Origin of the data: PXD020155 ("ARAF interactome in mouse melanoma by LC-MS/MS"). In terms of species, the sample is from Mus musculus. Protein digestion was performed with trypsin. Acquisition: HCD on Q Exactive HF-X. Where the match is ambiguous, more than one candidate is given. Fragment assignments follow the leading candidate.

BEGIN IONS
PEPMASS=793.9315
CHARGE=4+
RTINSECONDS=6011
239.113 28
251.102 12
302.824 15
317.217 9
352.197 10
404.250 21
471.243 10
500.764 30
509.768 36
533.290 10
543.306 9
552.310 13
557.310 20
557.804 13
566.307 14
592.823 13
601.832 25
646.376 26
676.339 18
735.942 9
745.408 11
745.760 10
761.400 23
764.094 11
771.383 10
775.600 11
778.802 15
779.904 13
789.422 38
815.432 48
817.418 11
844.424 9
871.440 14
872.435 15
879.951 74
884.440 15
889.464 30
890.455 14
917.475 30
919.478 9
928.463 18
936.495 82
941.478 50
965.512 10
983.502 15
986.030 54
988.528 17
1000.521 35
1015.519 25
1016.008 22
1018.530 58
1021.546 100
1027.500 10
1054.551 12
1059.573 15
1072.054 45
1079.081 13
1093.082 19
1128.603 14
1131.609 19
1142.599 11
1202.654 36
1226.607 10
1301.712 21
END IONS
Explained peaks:
y19++ 1021.546
y17++ 936.495
y16++ 879.951
b8 1018.530
y18++ 986.030
y15++ 815.432
b6 789.422
b10 1202.654
b8++ 509.768
b8-H2O 1000.521
b7 917.475
b8-H2O++ 500.764
y8 889.464
y6 646.376
b10++ 601.832
y7 761.400
b11 1301.712
y4 404.250
b9-H2O++ 557.310
b9 1131.609
b19++ 1093.082
b5 676.339
y9 988.528
y10 1059.573
y8-NH3 872.435
b9++ 566.307
y8-H2O 871.440
y21++ 1128.603
b10-H2O++ 592.823
y14++ 779.904
b9-NH3++ 557.804
a2 251.102
y5 533.290
y3 317.217
Likeliest peptide: DYQRLLQTIAVLEAQRSQAVQDLESLGK (prob. 0.99)
PTMs: none
Explained intensity: 68%
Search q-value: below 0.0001
Protein's organism: Mus musculus
Precursor neutral mass: 3171.697 Da